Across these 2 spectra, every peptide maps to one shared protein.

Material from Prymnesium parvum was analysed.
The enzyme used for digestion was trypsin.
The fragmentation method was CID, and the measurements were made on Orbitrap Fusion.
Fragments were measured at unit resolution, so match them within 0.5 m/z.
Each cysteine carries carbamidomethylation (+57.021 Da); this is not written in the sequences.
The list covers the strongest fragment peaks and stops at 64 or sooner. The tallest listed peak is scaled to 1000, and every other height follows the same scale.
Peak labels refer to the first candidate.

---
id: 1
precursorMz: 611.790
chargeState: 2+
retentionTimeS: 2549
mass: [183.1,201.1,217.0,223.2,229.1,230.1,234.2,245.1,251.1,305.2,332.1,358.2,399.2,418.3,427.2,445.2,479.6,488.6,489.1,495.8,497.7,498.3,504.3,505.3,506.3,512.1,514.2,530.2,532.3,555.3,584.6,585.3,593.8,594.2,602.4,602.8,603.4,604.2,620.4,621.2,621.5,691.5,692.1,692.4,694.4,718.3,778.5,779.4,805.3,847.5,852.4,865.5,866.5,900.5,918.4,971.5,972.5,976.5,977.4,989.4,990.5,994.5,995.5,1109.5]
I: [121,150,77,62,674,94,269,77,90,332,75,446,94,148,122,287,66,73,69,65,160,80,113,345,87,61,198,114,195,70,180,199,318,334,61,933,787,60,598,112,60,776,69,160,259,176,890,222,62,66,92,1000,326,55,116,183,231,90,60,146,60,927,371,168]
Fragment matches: 865.5 is y9 | 602.8 is precursor-H2O^2+ | 994.5 is y10 | 778.5 is y8 | 691.5 is y7 | 229.1 is b2 | 620.4 is y6 | 358.2 is b3 | 995.5 is y10 iso1 | 505.3 is y5 | 305.2 is y3 | 866.5 is y9 iso1 | 445.2 is b4 | 234.2 is y2 | 779.4 is y8 iso1 | 585.3 is b6-H2O | 514.2 is b5-H2O | 532.3 is b5 | 971.5 is b10-H2O | 718.3 is b7 | 1109.5 is y11 | 497.7 is y10^2+ | 201.1 is a2 | 418.3 is y4 | 989.4 is b10 | 427.2 is b4-H2O | 918.4 is b9 | 504.3 is a5 | 621.2 is y6 iso1 | 976.5 is y10-H2O | 506.3 is y5 iso1 | 555.3 is y11^2+ | 847.5 is y9-H2O | 805.3 is b8 | 602.4 is y6-H2O | 990.5 is b10 iso1 | 900.5 is b9-H2O
First choice: LDESSADSLASK, near certain

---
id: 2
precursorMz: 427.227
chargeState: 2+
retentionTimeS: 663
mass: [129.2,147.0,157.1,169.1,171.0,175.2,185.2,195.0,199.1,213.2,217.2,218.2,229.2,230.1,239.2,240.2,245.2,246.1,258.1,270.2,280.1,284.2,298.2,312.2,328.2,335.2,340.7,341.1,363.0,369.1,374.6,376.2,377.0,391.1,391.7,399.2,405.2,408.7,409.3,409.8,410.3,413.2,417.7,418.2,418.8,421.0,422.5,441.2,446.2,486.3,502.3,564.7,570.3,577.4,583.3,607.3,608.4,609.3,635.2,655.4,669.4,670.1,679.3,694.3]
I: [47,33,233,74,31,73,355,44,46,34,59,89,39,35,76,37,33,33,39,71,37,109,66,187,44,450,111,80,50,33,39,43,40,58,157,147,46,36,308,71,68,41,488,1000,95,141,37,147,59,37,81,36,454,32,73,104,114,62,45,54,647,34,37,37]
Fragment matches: 418.2 is precursor-H2O^2+ | 669.4 is y5 | 570.3 is y4 | 335.2 is y5^2+ | 185.2 is b2 | 157.1 is a2 or y1-H2O | 312.2 is y2 | 391.7 is y6^2+ | 441.2 is y3 | 284.2 is b3 | 175.2 is y1 | 413.2 is b4 | 679.3 is b6
First choice: ALVEEHR, near certain

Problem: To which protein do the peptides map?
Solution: Uncharacterized protein (AB1Y20_013583, A0AB34IFI7).